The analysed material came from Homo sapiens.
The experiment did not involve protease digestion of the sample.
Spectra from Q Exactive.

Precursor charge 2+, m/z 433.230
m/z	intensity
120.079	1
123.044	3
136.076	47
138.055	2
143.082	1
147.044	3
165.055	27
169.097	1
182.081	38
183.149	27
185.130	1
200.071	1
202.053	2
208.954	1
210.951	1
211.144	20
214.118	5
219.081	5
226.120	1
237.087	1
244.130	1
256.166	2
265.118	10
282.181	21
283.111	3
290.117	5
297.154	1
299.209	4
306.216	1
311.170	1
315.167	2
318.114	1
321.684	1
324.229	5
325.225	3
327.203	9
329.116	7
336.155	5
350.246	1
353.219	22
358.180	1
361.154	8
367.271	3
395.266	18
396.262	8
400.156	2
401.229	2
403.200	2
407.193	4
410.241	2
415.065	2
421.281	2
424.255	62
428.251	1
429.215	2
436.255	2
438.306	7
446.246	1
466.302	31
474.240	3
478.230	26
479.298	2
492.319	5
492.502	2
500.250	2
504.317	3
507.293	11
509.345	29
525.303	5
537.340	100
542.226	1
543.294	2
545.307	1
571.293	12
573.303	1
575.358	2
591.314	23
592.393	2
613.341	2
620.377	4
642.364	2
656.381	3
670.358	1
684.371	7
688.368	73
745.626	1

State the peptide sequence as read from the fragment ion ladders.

Neutral precursor mass: 864.445 Da, from m/z 433.230 at charge 2+.

The y series is read from the C-terminus and starts from water plus a proton (19.018):
y1 182.081: +163.063 = Y
y2 329.116: +147.035 = M(+15.99)
y3 400.156: +71.040 = A
y5 542.226: +142.070 = a gap consistent with A + A
End of the y ladder to MH+: 323.23 = a stretch of undetermined residues

b series (read from the N-terminus; start 1.007, a proton):
b2 211.144: +210.137 = tentatively L/I + P, order unknown
b3 324.229: +113.085 = L/I
b4 395.266: +71.037 = A
b5 466.302: +71.036 = A
b6 537.340: +71.038 = A
b7 684.371: +147.031 = M(+15.99)
Delta (MH+ - H2O - last b): 163.07 = Y

From these steps alone: <210.137>LAAAM[Oxidation]Y. L stands for leucine or isoleucine, which have the same mass.

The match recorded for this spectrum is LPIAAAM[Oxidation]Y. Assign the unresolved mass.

210.137 = LP (calculated 210.137)
Its calculated mass is 864.442 Da, and the precursor gives 864.445.

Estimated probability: 0.99
Explained peaks: Imm-Y = 136.076, y1 = 182.081, a2 = 183.149, b2 = 211.144, int AAA = 214.118, int IAA = 256.166, y2-CH4SO = 265.118, int PIA = 282.181, int AAM[Oxidation] = 290.117, b3-H2O = 306.216, b3 = 324.229, int IAAA = 327.203, y2 = 329.116, y3-CH4SO = 336.155, int PIAA = 353.219, int AAAM[Oxidation] = 361.154, a4 = 367.271, b4 = 395.266, y3 = 400.156, prec-CH4SO++ = 401.229, y4-CH4SO = 407.193, int PIAAA = 424.255, a5 = 438.306, b5 = 466.302, y5-CH4SO = 478.230, a6 = 509.345, b6 = 537.340, y5 = 542.226, int PIAAAM[Oxidation] = 571.293, y6-CH4SO = 591.314, b7-CH4SO = 620.377, a7 = 656.381, b7 = 684.371, y7-CH4SO = 688.368